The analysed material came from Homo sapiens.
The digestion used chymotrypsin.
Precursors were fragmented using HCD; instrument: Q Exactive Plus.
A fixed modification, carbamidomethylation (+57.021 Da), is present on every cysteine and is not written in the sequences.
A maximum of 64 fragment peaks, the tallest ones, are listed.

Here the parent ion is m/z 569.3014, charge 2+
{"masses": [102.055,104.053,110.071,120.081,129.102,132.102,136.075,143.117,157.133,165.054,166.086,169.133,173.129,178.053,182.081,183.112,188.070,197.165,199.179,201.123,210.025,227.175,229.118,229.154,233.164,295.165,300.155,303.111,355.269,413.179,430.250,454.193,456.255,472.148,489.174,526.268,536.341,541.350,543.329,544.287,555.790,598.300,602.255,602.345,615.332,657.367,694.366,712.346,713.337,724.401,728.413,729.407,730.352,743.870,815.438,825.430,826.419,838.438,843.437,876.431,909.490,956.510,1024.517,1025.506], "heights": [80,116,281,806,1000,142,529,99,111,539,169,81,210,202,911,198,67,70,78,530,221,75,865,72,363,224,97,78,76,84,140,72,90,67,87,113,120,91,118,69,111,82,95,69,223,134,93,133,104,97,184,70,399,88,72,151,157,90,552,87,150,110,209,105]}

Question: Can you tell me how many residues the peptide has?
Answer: The peptide is 10 residues long.

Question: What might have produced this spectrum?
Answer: IDANGMKILY (99%)

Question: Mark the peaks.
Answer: Imm-M at 104.053, Imm-Y at 136.075, y1 at 182.081, internal IL-CO at 199.179, a2 at 201.123, internal IL at 227.175, b2 at 229.118, y2 at 295.165, b3 at 300.155, internal NGM at 303.111, internal KIL at 355.269, internal GMKI at 430.250, b5-NH3 at 454.193, y4 at 536.341, b6 at 602.255, b7-H2O at 712.346, b7-NH3 at 713.337, y6 at 724.401, b7 at 730.352, a8 at 815.438, b8-H2O at 825.430, b8-NH3 at 826.419, y7 at 838.438, b8 at 843.437, y8 at 909.490, b9 at 956.510, y9 at 1024.517